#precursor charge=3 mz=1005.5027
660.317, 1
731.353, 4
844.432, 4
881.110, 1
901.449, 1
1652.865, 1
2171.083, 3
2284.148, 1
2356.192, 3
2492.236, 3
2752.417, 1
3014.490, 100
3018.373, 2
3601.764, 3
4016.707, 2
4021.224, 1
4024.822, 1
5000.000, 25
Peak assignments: precursor+ at 3014.490; b_6+ at 731.353; b_7+ at 844.432; y_19+ at 2171.083; y_22+ at 2492.236; b_8+ at 901.449; y_20+ at 2284.148; b_5+ at 660.317; y_24+ at 2752.417
What it could be:
1) DFIFHAIGFEGEPILDMAHIVQC[+57.0215]LNK: about even, 60%
Precursor neutral mass: 3013.486 Da

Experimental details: This sample is of Adineta vaga origin. Recorded for this sample: material: whole animal soluble protein extract. Protease used: trypsin. The instrument was timsTOF Pro.